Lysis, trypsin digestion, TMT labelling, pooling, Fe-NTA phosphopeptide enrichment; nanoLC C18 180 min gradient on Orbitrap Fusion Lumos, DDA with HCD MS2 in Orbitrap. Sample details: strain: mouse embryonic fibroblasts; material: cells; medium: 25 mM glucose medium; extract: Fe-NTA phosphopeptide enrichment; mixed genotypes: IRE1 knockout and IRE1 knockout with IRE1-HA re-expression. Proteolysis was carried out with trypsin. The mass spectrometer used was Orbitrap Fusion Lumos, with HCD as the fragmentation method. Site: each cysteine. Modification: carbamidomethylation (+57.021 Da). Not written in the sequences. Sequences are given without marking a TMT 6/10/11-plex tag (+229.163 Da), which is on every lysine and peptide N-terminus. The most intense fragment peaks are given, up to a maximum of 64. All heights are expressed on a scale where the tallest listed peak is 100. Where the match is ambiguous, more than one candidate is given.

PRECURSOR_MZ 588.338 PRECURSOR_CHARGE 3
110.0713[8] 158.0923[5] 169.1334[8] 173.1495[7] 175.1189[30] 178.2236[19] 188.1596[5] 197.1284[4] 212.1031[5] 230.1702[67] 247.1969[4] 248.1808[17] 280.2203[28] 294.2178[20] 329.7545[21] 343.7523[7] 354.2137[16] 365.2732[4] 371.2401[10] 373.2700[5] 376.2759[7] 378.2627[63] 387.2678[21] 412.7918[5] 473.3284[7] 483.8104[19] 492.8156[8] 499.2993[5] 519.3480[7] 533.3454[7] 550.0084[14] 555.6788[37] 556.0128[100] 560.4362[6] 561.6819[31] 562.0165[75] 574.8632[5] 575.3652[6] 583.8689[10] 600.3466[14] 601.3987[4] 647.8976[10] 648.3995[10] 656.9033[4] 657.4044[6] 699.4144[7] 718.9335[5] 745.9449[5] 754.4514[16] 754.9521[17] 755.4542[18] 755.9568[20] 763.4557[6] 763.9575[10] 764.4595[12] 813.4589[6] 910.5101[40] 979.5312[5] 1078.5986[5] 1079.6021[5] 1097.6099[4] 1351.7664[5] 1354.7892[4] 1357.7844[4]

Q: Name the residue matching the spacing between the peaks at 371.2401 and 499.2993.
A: Subtraction gives 128.0592, which matches the residue mass of glutamine (Q) (128.0586).

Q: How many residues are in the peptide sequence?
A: 11 residues long.

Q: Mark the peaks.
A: [(175.1189, "y1 +R"), (371.2401, "y3 +PV"), (499.2993, "y4 +Q"), (600.3466, "y5 +T"), (699.4144, "y6 +V"), (813.4589, "y7 +N"), (910.5101, "y8 +P"), (294.2178, "b1^2+ +K"), (343.7523, "b2^2+ +V"), (158.0923, "y1-NH3"), (354.2137, "y3-NH3"), (979.5312, "y9-H3PO4"), (1078.5986, "y10-H3PO4"), (378.2627, "b3-H3PO4^2+"), (483.8104, "b5-H3PO4^2+"), (533.3454, "b6-H3PO4^2+"), (583.8689, "b7-H3PO4^2+"), (647.8976, "b8-H3PO4^2+"), (555.6788, "precursor-H3PO4^3+"), (230.1702, "tag ion"), (648.3995, "b8-H3PO4^2+ isotope"), (1079.6021, "y10-H3PO4 isotope")]

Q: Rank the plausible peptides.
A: KVS[+79.9663]PNVTQPVR
ID confidence: 99%

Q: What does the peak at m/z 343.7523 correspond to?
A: m/z: 343.7523 | Ion: b2^2+ | Description: the first 2 residues (KV), charge 2+

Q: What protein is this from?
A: Polynucleotide 5'-hydroxyl-kinase NOL9 (Nol9, Q3TZX8), residues 126 to 136.

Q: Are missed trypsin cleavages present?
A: 1, C-terminal to K1.

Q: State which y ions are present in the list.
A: y1, y3, y4, y5, y6, y7 and y8.